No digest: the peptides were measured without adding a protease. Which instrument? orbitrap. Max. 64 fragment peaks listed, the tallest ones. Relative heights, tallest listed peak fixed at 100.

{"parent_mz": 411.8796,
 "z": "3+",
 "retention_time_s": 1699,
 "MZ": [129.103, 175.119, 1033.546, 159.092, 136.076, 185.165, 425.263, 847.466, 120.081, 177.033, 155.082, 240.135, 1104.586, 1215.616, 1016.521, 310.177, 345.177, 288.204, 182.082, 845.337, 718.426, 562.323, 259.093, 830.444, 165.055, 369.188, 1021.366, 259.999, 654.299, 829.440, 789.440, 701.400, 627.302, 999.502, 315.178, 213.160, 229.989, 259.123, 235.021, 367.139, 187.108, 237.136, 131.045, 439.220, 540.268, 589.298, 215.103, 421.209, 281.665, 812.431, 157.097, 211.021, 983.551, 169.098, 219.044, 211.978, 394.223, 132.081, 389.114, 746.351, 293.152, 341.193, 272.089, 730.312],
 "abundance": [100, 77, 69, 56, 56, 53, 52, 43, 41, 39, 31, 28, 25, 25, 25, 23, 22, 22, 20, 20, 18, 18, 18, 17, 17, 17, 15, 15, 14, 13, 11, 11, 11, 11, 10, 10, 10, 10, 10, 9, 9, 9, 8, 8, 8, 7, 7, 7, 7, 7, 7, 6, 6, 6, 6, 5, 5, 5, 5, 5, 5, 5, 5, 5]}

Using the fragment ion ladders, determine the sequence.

In neutral form, the 3+ precursor at m/z 411.8796 has a mass of 1232.617 Da.

For the y series, read from the C-terminus and start from water plus a proton (19.018):
y1 175.119: +156.101 = R
y2 288.204: +113.085 = L/I
y3 425.263: +137.059 = H
y4 562.323: +137.060 = H
y5 718.426: +156.103 = R
y6 847.466: +129.040 = E
y7 1033.546: +186.080 = W
y8 1104.586: +71.040 = A
Remainder from the last y ion to MH+: 129.04 = E

The peptide assignment is EAWERHHLR, for which the calculated mass is 1232.616 Da. Telling L from I takes more than these masses.

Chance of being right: 0.99
Peak assignments:
| m/z | ion |
|---|---|
| 159.09 | imm W |
| 175.12 | y1 |
| 281.67 | y4^2+ |
| 288.20 | y2 |
| 425.26 | y3 |
| 562.32 | y4 |
| 654.30 | b5-18 |
| 701.40 | y5-17 |
| 718.43 | y5 |
| 830.44 | y6-17 |
| 847.47 | y6 |
| 1016.52 | y7-17 |
| 1033.55 | y7 |
| 1104.59 | y8 |